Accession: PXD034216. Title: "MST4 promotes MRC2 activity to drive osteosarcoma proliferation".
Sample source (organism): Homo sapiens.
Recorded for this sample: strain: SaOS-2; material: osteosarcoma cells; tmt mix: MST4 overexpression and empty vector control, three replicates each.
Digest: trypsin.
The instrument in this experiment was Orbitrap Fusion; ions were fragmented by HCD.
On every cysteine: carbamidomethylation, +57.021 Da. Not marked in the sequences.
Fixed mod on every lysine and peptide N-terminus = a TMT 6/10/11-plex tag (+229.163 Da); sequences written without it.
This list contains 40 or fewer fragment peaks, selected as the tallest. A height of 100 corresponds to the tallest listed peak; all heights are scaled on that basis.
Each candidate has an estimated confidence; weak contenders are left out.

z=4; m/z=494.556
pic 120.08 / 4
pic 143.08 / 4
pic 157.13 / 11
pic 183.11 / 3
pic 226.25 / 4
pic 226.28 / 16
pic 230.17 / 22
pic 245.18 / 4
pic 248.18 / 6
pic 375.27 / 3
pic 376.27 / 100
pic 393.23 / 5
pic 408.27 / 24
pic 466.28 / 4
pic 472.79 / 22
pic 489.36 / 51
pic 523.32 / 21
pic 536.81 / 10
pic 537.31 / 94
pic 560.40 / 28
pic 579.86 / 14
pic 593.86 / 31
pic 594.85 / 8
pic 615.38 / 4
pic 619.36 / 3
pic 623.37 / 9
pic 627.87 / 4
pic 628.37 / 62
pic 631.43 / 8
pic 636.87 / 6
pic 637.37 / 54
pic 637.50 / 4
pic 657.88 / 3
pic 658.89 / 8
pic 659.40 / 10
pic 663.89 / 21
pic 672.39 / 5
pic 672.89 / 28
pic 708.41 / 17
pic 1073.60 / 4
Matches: {"LKDEEISAAAIK": "99%"}
Chemical formula: C80[13C]12H158N17[15N]3O26
Theoretical neutral mass: 1974.1970 Da
Share of listed intensity explained: 77%
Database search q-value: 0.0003
Protein match: Rho-associated protein kinase 2 (ROCK2, O75116)
Taxon: Homo sapiens
Neutral mass: 1974.195 Da
Residues the ladder does not order: L1-D3
Explained peaks: 143.08 [internal AA], 230.17 [whole tag], 245.18 [y2(2+)], 376.27 [y1], 408.27 [b3(2+)], 472.79 [b4(2+)], 489.36 [y2], 537.31 [b5(2+)], 560.40 [y3], 593.86 [b6(2+)], 628.37 [b7-18(2+)], 631.43 [y4], 637.37 [b7(2+)], 663.89 [b8-18(2+)], 672.89 [b8(2+)], 708.41 [b9(2+)]